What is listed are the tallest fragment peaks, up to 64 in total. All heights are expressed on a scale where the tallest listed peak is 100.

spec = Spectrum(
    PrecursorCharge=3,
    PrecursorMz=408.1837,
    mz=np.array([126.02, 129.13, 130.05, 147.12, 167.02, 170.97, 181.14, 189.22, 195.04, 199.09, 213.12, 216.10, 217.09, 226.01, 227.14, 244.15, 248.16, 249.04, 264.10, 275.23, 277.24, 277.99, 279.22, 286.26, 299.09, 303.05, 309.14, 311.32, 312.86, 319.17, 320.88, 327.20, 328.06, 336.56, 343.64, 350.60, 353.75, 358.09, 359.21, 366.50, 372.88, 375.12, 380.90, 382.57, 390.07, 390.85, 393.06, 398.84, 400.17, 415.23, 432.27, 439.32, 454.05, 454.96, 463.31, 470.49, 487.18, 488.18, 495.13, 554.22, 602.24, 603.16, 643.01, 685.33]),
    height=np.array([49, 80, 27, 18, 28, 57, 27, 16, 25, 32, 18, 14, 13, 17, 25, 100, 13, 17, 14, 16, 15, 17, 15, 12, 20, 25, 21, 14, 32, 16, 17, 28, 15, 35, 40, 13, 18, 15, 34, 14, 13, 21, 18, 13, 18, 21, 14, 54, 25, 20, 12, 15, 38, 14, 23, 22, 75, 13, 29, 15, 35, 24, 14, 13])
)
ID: ESQEM(ox)DSRPK (high)
Modifications: oxidation on M5
Bonds covered: 6 of 9
Taxon: Rattus norvegicus
Order not fixed by the main ion series: E1-E4
Peak annotations:
147.12	y1
244.15	y2
400.17	y3
487.18	y4
602.24	y5
375.12	y6 2+
311.32	b5 2+
129.13	y1-H2O
199.09	b2-H2O
488.18	y4 isotope

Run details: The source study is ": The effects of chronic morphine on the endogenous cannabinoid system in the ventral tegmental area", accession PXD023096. The biological material was derived from Rattus norvegicus. The study asks how repeated (sustained) morphine exposure alters the endogenous cannabinoid system in the rat ventral tegmental area. Ventral tegmental area tissue from rats given morphine or saline twice daily for five days was compared by label-free proteomics: eight rats, each lane cut into seven gel slices. Sample details: strain: Sprague Dawley; material: ventral tegmental area tissue; extract: RIPA lysate, SDS-PAGE in-gel trypsin digest. Mass spectrometer used: Orbitrap Fusion Lumos. Fragment masses are of low resolution, good to about 0.5 m/z.